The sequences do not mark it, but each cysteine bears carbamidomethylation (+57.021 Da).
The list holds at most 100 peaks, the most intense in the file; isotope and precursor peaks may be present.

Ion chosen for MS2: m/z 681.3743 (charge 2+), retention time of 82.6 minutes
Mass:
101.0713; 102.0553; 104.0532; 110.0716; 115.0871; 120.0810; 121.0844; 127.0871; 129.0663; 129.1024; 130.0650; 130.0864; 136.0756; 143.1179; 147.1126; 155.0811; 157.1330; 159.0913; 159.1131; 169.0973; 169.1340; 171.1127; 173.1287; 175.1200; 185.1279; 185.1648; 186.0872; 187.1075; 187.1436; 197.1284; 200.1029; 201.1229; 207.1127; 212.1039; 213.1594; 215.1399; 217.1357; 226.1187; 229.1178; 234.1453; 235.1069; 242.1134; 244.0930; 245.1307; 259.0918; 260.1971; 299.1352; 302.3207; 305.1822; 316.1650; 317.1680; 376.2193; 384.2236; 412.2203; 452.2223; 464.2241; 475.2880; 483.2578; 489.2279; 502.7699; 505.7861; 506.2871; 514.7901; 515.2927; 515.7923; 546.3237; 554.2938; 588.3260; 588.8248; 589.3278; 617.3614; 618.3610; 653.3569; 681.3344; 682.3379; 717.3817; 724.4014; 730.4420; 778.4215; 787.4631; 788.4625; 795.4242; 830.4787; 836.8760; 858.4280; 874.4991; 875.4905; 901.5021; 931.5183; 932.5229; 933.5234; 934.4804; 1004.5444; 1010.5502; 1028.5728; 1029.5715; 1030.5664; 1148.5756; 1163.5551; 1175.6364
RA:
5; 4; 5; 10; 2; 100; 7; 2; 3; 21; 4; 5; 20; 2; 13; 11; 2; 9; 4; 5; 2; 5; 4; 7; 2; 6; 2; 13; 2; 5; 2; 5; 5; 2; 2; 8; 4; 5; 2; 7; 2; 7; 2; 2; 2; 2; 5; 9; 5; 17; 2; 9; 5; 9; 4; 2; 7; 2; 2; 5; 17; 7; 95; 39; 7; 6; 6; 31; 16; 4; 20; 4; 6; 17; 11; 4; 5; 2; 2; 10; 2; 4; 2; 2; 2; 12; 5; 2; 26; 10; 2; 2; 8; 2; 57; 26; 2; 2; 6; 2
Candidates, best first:
  VSFPGSGIAAVAASK	99%
PTMs: none
Elemental formula: C61H100N16O19
Error: -0.7 ppm
Matched intensity: 74%
Cleavages seen: 13 of 14
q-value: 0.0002
Precursor neutral mass: 1360.734 Da
Annotated peaks: {"120.0810": "F immonium", "514.7901": "y12(2+)", "1028.5728": "y12", "515.2927": "y12(2+) 13C", "588.3260": "y13(2+)", "931.5183": "y11", "1029.5715": "y12 13C", "129.1024": "y1-H2O", "617.3614": "y7", "505.7861": "y12-H2O(2+)", "316.1650": "b3-H2O", "588.8248": "y13(2+) 13C", "147.1126": "y1", "187.1075": "b2", "874.4991": "y10", "155.0811": "int(PG)", "932.5229": "y11 13C", "787.4631": "y9", "412.2203": "int(PGSGI)", "376.2193": "y4", "121.0844": "F immonium 13C", "475.2880": "y5", "242.1134": "int(PGS)", "234.1453": "y2", "506.2871": "y12-H2O(2+) 13C", "515.7923": "y12(2+) 13C2", "546.3237": "y6", "130.0864": "y1-NH3", "171.1127": "int(GI)", "207.1127": "int(SF-CO)", "305.1822": "y3", "299.1352": "int(PGSG)", "169.0973": "b2-H2O", "618.3610": "y7 13C", "589.3278": "y13(2+) 13C2", "159.1131": "a2", "1030.5664": "y12 13C2", "483.2578": "int(PGSGIA)", "317.1680": "b3-H2O 13C", "185.1279": "int(IA)", "730.4420": "y8", "143.1179": "int(GI-CO)", "788.4625": "y9 13C", "1175.6364": "y13", "157.1330": "int(IA-CO)", "933.5234": "y11 13C2", "235.1069": "int(SF)", "245.1307": "int(FP)", "127.0871": "int(PG-CO)"}

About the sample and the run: Digest: trypsin.